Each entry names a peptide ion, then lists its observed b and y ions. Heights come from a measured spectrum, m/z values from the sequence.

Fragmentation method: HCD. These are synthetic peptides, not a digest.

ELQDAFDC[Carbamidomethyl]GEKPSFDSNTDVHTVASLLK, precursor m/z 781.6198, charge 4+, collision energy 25
147.113 5 y1
243.134 15 b2
260.197 2 y2
371.193 5 b3
434.766 6 y8^2
460.313 2 y4
484.300 13 y9^2
486.219 3 b4
531.350 2 y5
557.257 5 b5
610.979 12 y17^3
649.359 2 y12^2
653.678 9 y18^3
692.875 9 y13^2
704.325 2 b6
715.699 13 y20^3
731.466 5 y7
750.389 9 y14^2
769.042 26 y21^3
807.385 56 y22^3
823.923 4 y15^2
856.408 82 y23^3
867.439 4 y16^2
868.525 5 y8
880.087 44 y24^3
915.965 24 y17^2
918.429 100 y25^3
955.427 30 b26^3
961.115 38 y26^3

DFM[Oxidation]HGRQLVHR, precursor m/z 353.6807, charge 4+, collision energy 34
156.593 9 y2^2
175.119 81 y1
206.127 3 y3^2
263.103 5 b2
312.178 59 y2
326.698 1 y5^2
334.862 81 y8^3
380.663 2 b6^2
383.873 8 y9^3
404.749 3 y6^2
410.138 1 b3
411.246 18 y3
432.896 2 y10^3
433.259 100 y7^2
444.693 6 b7^2
501.235 1 b8^2
501.789 40 y8^2
524.330 5 y4
575.307 3 y9^2
652.389 4 y5

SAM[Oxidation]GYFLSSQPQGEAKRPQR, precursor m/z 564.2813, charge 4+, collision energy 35
159.076 8 b2
175.119 17 y1
363.133 2 b4
378.235 2 y6^2
389.551 15 y10^3
400.230 4 y3
471.267 19 y8^2
526.197 3 b5
535.297 10 y9^2
583.823 100 y10^2
647.852 6 y11^2
673.265 8 b6
691.368 14 y12^2
734.884 14 y13^2
786.349 3 b7
791.426 3 y14^2
864.961 4 y15^2

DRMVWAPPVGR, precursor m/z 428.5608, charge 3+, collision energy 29
175.119 6 y1
214.634 7 y4^2
232.140 1 y2
263.161 32 y5^2
272.135 2 b2
331.209 4 y3
344.665 2 b5^2
380.184 1 b6^2
403.176 3 b3
428.262 100 y4
502.244 14 b4
525.314 36 y5
596.352 4 y6
688.324 15 b5
759.361 21 b6

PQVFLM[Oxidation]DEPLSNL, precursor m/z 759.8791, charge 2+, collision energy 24
132.102 3 y1
226.119 10 b2
246.145 36 y2
325.187 22 b3
333.177 31 y3
446.261 2 y4
472.255 17 b4
543.314 70 y5
585.340 23 b5
672.356 4 y6
732.375 25 b6
787.383 2 y7
847.402 14 b7
934.419 5 y8
976.444 100 b8
1047.503 5 y9
1073.497 2 b9
1186.581 40 b10
1194.571 2 y10
1273.613 21 b11
1387.656 3 b12

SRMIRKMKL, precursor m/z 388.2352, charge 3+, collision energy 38
132.102 54 y1
244.140 41 b2
260.197 14 y2
322.687 32 b5^2
375.181 20 b3
386.734 100 b6^2
452.254 22 b7^2
516.302 19 b8^2
644.366 29 b5

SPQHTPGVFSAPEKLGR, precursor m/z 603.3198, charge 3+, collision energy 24
175.119 4 y1
185.092 8 b2
232.140 2 y2
237.163 4 y4^2
313.151 5 b3
345.224 5 y3
350.211 71 y6^2
385.730 13 y7^2
402.704 13 b8^2
429.246 12 y8^2
450.210 13 b4
473.319 6 y4
476.238 11 b9^2
502.780 17 y9^2
519.754 16 b10^2
551.257 23 b5
555.272 14 b11^2
580.825 2 y11^2
602.362 6 y5
629.351 59 y12^2
679.875 49 y13^2
699.415 100 y6
705.331 6 b7
732.367 2 b14^2
748.404 44 y14^2
770.452 13 y7
804.400 35 b8
812.434 12 y15^2
817.420 3 b16^2
857.484 19 y8
951.468 6 b9
1004.552 8 y9
1038.500 4 b10
1109.537 11 b11
1257.695 5 y12
1335.633 2 b13

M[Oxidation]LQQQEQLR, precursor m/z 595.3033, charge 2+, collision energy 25
175.119 24 y1
261.127 53 b2
288.203 27 y2
337.185 1 y5^2
389.185 44 b3
401.214 2 y6^2
416.262 29 y3
465.244 29 y7^2
517.244 16 b4
521.786 5 y8^2
545.304 43 y4
645.302 14 b5
673.363 48 y5
774.345 8 b6
801.421 82 y6
902.404 7 b7
929.480 100 y7
1015.488 7 b8
1042.564 9 y8

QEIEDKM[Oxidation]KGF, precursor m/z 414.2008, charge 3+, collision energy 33
166.086 100 y1
223.108 53 y2
313.670 21 y5^2
351.203 35 y3
371.184 35 y6^2
435.705 23 y7^2
492.247 20 y8^2
498.238 29 y4
538.258 8 b9^2
626.333 12 y5
741.360 27 y6
870.403 19 y7

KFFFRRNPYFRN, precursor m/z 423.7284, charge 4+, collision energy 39
133.061 59 y1
289.162 13 y2
348.677 8 y5^2
363.708 14 b5^2
423.892 9 y9^3
436.230 56 y3
472.914 23 y10^3
483.749 11 y7^2
521.937 100 y11^3
561.799 12 y8^2
570.307 42 b4
599.294 31 y4
635.334 14 y9^2
696.346 54 y5
708.868 8 y10^2
810.389 8 y6

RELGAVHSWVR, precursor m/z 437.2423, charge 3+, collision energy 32
175.119 20 y1
228.632 2 b4^2
274.187 5 y2
342.682 34 y5^2
382.214 7 b7^2
425.730 7 b8^2
456.257 15 b4
460.267 19 y3
527.294 55 b5
547.299 100 y4
568.304 2 b10^2
626.362 63 b6
684.358 29 y5